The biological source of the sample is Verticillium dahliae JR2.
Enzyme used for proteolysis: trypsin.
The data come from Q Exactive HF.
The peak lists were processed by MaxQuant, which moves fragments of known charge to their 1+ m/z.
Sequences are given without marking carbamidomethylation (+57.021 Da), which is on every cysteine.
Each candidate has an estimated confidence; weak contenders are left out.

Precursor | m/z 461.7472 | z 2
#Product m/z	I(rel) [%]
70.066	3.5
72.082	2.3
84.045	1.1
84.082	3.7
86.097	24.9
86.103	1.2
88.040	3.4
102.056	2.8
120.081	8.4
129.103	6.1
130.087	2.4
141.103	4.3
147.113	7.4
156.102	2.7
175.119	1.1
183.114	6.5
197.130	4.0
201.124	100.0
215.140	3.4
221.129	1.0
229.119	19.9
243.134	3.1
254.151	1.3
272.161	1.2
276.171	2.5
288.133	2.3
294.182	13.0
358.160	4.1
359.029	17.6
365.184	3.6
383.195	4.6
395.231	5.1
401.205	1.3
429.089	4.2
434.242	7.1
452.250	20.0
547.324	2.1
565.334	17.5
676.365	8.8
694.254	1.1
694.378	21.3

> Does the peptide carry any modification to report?
No modification to report.

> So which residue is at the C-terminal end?
Lysine, K.

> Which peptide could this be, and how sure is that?
DLEIGTFK (confidence 99%)

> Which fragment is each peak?
147.113: y1 +K, 294.182: y2 +F, 395.231: y3 +T, 452.250: y4 +G, 565.334: y5 +I, 694.378: y6 +E, 229.119: b2 +DL, 358.160: b3 +E, 129.103: y1-H2O, 130.087: y1-NH3, 276.171: y2-H2O, 434.242: y4-H2O, 547.324: y5-H2O, 676.365: y6-H2O, 88.040: a1, 201.124: a2, 215.140: int. LE-CO, 243.134: int. LE, 254.151: int. IGT-H2O, 272.161: int. IGT, 401.205: int. EIGT, 84.045: immonium E-H2O, 84.082: immonium K-NH3, 86.097: immonium L/I, 102.056: immonium E, 120.081: immonium F

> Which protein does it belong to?
PRA1 family protein (BJF96_g10107, A0A2J8FKR5), residues 111 to 118.

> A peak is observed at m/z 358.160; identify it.
m/z: 358.160 | Ion: b3 | Description: the first 3 residues (DLE), charge 1+

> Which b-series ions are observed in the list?
b2 and b3.